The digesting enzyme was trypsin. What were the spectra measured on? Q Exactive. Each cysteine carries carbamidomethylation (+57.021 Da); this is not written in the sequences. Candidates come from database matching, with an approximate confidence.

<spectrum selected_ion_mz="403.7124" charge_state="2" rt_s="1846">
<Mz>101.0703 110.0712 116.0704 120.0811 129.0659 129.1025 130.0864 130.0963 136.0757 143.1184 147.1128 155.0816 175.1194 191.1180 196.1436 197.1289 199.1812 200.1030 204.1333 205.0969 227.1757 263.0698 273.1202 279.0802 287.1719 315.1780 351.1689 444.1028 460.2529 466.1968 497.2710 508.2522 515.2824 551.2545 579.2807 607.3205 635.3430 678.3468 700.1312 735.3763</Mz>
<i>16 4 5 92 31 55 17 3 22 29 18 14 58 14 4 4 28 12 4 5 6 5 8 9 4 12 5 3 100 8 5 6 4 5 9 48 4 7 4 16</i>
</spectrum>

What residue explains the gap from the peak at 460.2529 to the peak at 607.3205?
The two peaks differ by 147.0676; this matches phenylalanine (F), residue mass 147.0684.

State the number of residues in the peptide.
It contains 8 residues.

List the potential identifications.
AGAFGIDR
Assignment confidence: 99%

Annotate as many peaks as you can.
y4 = 460.2529, immonium F = 120.0811, y1 = 175.1194, y5 = 607.3205, b2 = 129.0659, y7 = 735.3763, a2 = 101.0703, b3 = 200.1030, y2-NH3 = 273.1202, int(FG) = 205.0969

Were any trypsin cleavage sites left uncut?
No.

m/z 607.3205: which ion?
The peak at m/z 607.3205 belongs to y5, i.e. the last 5 residues (FGIDR), charge 1+.

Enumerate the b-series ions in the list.
b2 and b3.

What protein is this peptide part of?
Flagellar hook protein FlgE (flgE, S5ZSP0, Treponema pedis), residues 97 to 104.